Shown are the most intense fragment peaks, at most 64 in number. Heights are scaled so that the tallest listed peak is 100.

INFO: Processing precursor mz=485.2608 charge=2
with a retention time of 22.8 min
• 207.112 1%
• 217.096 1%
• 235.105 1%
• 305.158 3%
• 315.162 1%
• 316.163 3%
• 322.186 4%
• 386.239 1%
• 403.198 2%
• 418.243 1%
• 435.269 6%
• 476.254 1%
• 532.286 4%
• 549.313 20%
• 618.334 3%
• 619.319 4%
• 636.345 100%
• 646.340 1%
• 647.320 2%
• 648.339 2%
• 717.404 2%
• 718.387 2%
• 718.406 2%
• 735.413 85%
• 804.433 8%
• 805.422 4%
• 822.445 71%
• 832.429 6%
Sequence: FSVSNIFR (very strong, 99%)
Elemental formula: C45H68N12O12 | Bond coverage: 6 of 7 | Neutral mass: 968.507 Da | Order not shown by the fragments: F7-R8
Peaks accounted for: y2+ (322.186) | y3+ (435.269) | y4+ (549.313) | y5+ (636.345) | y6+ (735.413) | y7+ (822.445) | b2+ (235.105) | b6+ (648.339) | y2-NH3+ (305.158) | y3-NH3+ (418.243) | y4-NH3+ (532.286) | y5-H2O+ (618.334) | y5-NH3+ (619.319) | y6-H2O+ (717.404) | y6-NH3+ (718.387) | y7-H2O+ (804.433) | y7-NH3+ (805.422) | b2-H2O+ (217.096) | b3-H2O+ (316.163) | b4-H2O+ (403.198) | a2+ (207.112) | parent-H2O++ (476.254)

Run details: Organisms in this study: Pichia kudriavzevii and Pichia kluyveri. The study examines the physiological strategies by which native Pichia yeasts antagonise the grey mould fungus Botrytis cinerea. Proteomes of Pichia kluyveri and Pichia kudriavzevii grown in mono-culture were profiled by label-free proteomics; only one run per species is deposited here. Recorded for this sample: material: cells from culture; treatment: mono-culture. Peptides were produced with trypsin as the protease. Acquisition was done on timsTOF Pro.